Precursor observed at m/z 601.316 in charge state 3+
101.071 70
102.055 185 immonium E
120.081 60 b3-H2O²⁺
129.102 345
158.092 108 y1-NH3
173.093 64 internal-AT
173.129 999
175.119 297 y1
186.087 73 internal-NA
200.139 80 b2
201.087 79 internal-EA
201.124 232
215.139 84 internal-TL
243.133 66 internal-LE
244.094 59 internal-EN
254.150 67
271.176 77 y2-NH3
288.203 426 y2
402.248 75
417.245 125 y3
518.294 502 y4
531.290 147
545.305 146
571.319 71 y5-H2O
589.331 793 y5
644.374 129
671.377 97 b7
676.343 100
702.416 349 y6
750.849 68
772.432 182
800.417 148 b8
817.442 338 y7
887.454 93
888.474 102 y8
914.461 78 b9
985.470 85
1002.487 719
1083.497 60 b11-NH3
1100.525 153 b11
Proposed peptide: AKGTLEAENADLATELR
Probability correct: 98%
Lower-ranked matches: none in contention
Molecular formula: C75H128N22O29
Explained intensity: 56%
Residues the ladder does not order: A1-K2, G3-A7

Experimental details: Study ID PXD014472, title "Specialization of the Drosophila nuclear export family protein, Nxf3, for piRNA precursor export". Taxonomy: Drosophila melanogaster. Recorded for this sample: strain: w1118; material: ovary; genotype: wild type (control); time: 3-5 days old; treatment: Nxf3 immunoprecipitation; extract: anti-Nxf3 immunoprecipitate, on-bead trypsin digest. Digestion protease: trypsin. The peptide ions were fragmented by HCD; the mass spectrometer was Q Exactive HF.